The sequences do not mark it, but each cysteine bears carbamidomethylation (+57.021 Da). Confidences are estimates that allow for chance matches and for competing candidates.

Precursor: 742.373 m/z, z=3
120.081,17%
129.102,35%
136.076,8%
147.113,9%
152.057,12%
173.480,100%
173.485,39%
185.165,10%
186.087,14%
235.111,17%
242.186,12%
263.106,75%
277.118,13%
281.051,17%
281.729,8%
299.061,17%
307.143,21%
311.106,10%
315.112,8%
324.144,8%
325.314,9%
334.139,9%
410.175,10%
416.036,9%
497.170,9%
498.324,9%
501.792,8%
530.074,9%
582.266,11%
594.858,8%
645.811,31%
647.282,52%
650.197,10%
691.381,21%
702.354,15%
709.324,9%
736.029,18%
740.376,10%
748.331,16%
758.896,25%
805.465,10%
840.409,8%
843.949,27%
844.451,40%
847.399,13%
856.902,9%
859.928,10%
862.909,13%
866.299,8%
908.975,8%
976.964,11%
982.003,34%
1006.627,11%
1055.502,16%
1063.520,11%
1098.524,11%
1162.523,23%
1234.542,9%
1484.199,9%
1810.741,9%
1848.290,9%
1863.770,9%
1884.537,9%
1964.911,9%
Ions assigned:
147.113 y1
307.143 y2
647.282 y6
324.144 y6²⁺
748.331 y7
847.399 y8
1162.523 y11
645.811 y12²⁺
702.354 y13²⁺
758.896 y14²⁺
843.949 y16²⁺
982.003 y18²⁺
1063.520 y19²⁺
263.106 b2
410.175 b3
709.324 b6
129.102 y1-H2O
1098.524 y11-CH4SO
235.111 a2
334.139 FEG internal
497.170 M[Dioxidation]FEG internal
120.081 imm. F
844.451 y16²⁺ isotope
Suggested sequence: VM[Dioxidation]FEGILLKPAM[Oxidation]VTPGADCK (90%)
Mods: dioxidation on M2 and oxidation on M12 | Explained intensity: 48% | Bonds covered: 13 of 19 | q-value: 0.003 | Protein: Fructose-bisphosphate aldolase 1, chloroplastic (ALDCHL, Q42690) | Protein positions: 238-257 | Precursor neutral mass: 2224.097 Da

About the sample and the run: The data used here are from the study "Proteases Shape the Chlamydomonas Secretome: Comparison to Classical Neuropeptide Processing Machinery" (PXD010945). Source species: Chlamydomonas reinhardtii. The digestion used trypsin. Note that the data were acquired on Orbitrap Fusion with HCD fragmentation.